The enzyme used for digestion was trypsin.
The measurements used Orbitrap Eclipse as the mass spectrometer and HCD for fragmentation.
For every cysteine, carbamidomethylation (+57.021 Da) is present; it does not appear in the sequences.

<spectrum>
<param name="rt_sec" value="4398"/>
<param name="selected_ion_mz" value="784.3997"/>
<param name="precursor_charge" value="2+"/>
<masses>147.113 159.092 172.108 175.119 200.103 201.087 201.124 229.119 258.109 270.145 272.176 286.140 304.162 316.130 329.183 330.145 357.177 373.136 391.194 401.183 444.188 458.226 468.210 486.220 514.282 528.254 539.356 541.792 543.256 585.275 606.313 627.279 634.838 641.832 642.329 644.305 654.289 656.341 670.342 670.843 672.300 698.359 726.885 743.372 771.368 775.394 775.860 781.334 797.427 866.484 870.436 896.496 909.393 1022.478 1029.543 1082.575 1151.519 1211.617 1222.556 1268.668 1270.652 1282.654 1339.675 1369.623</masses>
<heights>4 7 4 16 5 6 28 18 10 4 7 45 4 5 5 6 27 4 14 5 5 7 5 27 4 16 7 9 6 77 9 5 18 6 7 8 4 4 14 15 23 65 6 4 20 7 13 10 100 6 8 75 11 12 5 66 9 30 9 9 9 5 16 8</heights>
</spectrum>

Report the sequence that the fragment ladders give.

From precursor m/z 784.3997 and charge 2+, the neutral mass comes to 1566.785 Da.

y series, read from the C-terminus, beginning at water plus a proton (19.018):
y1 175.119: +156.101 = R
y2 304.162: +129.043 = E
y3 391.194: +87.032 = S
y4 528.254: +137.060 = H
y5 585.275: +57.021 = G
y6 698.359: +113.084 = L/I
y7 797.427: +99.068 = V
y8 896.496: +99.069 = V
y9 1082.575: +186.079 = W
y10 1211.617: +129.042 = E
y11 1282.654: +71.037 = A
y12 1339.675: +57.021 = G
Subtracting the last y ion from MH+: 228.12 = possibly D + L/I, or E + V (order not shown)

b series, N-terminal end first, starting from the mass of a proton (1.007):
b2 229.119: +228.112 = possibly D + L/I, or E + V, or M + P (order not shown)
b3 286.140: +57.021 = G
b4 357.177: +71.037 = A
b5 486.220: +129.043 = E
b6 672.300: +186.080 = W
b7 771.368: +99.068 = V
b8 870.436: +99.068 = V

Sequence with mass gaps: (228.112 Da)GAEWVVLGHSER. L = Leu or Ile.

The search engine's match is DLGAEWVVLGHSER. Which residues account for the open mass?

228.112 Da is DL, whose residues add up to 228.111.
Whole peptide: calculated 1566.779 Da, measured 1566.785.

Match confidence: very high, 99%
Peak identities: y1 = 175.119, y2 = 304.162, y3 = 391.194, y4 = 528.254, y5 = 585.275, y6 = 698.359, y7 = 797.427, y8 = 896.496, y9 = 1082.575, y9++ = 541.792, y10 = 1211.617, y10++ = 606.313, y11 = 1282.654, y11++ = 641.832, y12 = 1339.675, y12++ = 670.342, y13++ = 726.885, b2 = 229.119, b3 = 286.140, b4 = 357.177, b5 = 486.220, b6 = 672.300, b7 = 771.368, b8 = 870.436, b5-H2O = 468.210, b6-H2O = 654.289, a2 = 201.124, a4 = 329.183, a5 = 458.226, a6 = 644.305, a7 = 743.372, p-H2O++ = 775.394, internal AE = 201.087, internal GAE = 258.109, internal EW = 316.130, internal GAEW = 444.188, Imm-W = 159.092, y11++ iso1 = 642.329, y12++ iso1 = 670.843